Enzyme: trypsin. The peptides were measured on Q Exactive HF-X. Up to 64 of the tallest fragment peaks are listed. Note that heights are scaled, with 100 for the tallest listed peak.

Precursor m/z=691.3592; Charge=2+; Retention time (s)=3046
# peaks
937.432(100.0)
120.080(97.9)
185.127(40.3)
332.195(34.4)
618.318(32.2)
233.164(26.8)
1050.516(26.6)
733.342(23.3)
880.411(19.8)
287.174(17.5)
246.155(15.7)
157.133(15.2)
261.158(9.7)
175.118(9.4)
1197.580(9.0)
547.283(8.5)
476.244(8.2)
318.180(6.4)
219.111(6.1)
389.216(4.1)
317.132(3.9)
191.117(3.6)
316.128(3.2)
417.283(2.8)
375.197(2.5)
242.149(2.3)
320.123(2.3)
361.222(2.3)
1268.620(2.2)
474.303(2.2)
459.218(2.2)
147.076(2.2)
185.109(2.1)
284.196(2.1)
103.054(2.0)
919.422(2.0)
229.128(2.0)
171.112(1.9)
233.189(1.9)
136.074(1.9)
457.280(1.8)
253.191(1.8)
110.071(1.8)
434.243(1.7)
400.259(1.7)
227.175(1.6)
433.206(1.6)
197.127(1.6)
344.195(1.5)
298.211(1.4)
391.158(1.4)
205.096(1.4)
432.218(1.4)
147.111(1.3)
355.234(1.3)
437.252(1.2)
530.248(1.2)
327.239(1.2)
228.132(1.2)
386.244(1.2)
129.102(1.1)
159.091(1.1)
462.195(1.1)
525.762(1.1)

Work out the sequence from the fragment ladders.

The precursor at m/z 691.3592, charge 2+, has a neutral mass of 1380.704 Da.

y ladder (C-terminus first), start = water + proton (19.018):
y1 175.118: +156.100 = R
y2 246.155: +71.037 = A
y3 375.197: +129.042 = E
y4 476.244: +101.047 = T
y5 547.283: +71.039 = A
y6 618.318: +71.035 = A
y7 733.342: +115.024 = D
y8 880.411: +147.069 = F
y9 937.432: +57.021 = G
y10 1050.516: +113.084 = L/I
y11 1197.580: +147.064 = F
y12 1268.620: +71.040 = A
What remains between the final y ion and the whole peptide (MH+)? 113.09 = L/I

For the b series, read from the N-terminus and start from a proton (1.007):
b2 185.127: +184.120 = possibly A + L/I (order not shown)
b3 332.195: +147.068 = F

The peptide matched here is LAFLGFDAATEAR; its mass is calculated as 1380.704 Da. The steps do not tell L from I, so the letters chosen there are not shown by the ladders.

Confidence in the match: confident, 99%
Matched peaks: y1+ = 175.118, y2+ = 246.155, y3+ = 375.197, y4+ = 476.244, y5+ = 547.283, y6+ = 618.318, y7+ = 733.342, y8+ = 880.411, y9+ = 937.432, y10+ = 1050.516, y10++ = 525.762, y11+ = 1197.580, y12+ = 1268.620, b2+ = 185.127, b3+ = 332.195, y2-NH3+ = 229.128, y4-NH3+ = 459.218, y9-H2O+ = 919.422, a2+ = 157.133, int. LG = 171.112, int. AF-CO = 191.117, int. GF = 205.096, int. AF = 219.111, int. FL-CO = 233.164, int. FL = 261.158, int. FLG = 318.180, int. GFD = 320.123, int. AFLG = 389.216, int. GFDA = 391.158, int. LGFD = 433.206, immonium F = 120.080